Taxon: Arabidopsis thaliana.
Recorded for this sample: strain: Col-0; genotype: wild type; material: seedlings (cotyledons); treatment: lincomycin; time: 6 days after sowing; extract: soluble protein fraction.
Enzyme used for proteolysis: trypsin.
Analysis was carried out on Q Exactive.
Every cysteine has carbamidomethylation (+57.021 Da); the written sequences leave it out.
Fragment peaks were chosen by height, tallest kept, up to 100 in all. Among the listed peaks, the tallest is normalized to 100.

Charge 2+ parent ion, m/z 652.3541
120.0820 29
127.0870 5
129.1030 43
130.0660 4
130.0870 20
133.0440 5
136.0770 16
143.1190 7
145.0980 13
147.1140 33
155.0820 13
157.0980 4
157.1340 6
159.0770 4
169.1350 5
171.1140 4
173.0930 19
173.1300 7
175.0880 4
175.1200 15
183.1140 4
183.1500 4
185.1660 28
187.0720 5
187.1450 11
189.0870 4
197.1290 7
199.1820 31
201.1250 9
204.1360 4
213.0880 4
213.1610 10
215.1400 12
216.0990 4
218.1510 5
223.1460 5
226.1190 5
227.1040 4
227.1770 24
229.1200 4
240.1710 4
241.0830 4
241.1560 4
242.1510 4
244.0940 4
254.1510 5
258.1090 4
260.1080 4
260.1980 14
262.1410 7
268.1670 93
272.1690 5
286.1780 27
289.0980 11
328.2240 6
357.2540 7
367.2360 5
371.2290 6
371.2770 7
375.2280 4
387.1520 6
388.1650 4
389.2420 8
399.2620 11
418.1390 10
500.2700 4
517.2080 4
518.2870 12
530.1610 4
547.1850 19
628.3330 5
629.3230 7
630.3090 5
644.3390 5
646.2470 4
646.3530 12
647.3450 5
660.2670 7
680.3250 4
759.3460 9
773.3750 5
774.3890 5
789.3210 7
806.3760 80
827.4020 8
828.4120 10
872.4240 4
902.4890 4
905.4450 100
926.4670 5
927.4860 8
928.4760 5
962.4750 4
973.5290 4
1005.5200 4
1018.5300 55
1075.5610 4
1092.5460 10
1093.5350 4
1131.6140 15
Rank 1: ATLLVCQEELK (near certain)
Mods: only the fixed ones
Calculated mass: 1302.6853 Da
Intensity explained: 67%
Bonds covered: 8 of 10
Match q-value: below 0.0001
Order not fixed by the main ion series: A1-T2, C6-Q7
Peak assignments:
129.1030,y1-H2O
130.0870,y1-NH3
133.0440,imm(C(cam))
145.0980,a2
147.1140,y1
155.0820,b2-H2O
173.0930,b2
185.1660,int LV-CO
187.1450,int TL-CO
197.1290,int TL-H2O
199.1820,int LL-CO
213.1610,int LV
215.1400,int TL
227.1770,int LL
258.1090,int QE
260.1080,int VC
260.1980,y2
268.1670,b3-H2O
286.1780,b3
289.0980,int CQ
328.2240,int TLL
371.2290,y3-H2O
387.1520,int QEE
388.1650,int VCQ
389.2420,y3
399.2620,b4
418.1390,int CQE
500.2700,y4-H2O
517.2080,int VCQE
518.2870,y4
547.1850,int CQEE
628.3330,y5-H2O
629.3230,y5-NH3
806.3760,y6
905.4450,y7
1018.5300,y8
1131.6140,y9